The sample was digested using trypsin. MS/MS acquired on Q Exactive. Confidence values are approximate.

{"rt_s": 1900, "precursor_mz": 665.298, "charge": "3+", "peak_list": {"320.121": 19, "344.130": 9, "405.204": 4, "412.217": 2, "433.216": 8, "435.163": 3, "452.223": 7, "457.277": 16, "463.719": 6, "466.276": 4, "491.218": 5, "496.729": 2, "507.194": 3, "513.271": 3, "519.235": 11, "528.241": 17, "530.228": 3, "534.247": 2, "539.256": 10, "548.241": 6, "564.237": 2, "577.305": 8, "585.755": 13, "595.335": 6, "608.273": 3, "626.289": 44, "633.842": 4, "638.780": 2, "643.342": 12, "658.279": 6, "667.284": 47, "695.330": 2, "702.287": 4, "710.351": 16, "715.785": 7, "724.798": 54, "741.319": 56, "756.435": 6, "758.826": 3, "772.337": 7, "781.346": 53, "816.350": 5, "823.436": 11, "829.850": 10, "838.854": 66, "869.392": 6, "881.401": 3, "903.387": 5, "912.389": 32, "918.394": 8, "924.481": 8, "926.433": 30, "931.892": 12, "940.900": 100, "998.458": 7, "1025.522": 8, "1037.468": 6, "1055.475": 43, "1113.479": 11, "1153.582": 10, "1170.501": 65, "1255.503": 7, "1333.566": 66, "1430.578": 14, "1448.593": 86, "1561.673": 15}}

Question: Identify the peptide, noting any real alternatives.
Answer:
- IGFDLDYDEK[Carbamidomethyl]DSSYNR (strong, 90%)

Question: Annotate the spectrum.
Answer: internal-GFD (320.121), y3 (452.223), y7++ (463.719), y8-H2O++ (519.235), y8++ (528.241), y4 (539.256), y9++ (585.755), y5-H2O (608.273), y5 (626.289), y10-H2O++ (658.279), y10++ (667.284), y11++ (724.798), y6 (741.319), y12-H2O++ (772.337), y12++ (781.346), y13-H2O++ (829.850), y13++ (838.854), y14-H2O++ (903.387), y14++ (912.389), y7 (926.433), y15-H2O++ (931.892), y15++ (940.900), y8-H2O (1037.468), y8 (1055.475), y9 (1170.501), y10 (1333.566), y11-H2O (1430.578), y11 (1448.593), y12 (1561.673)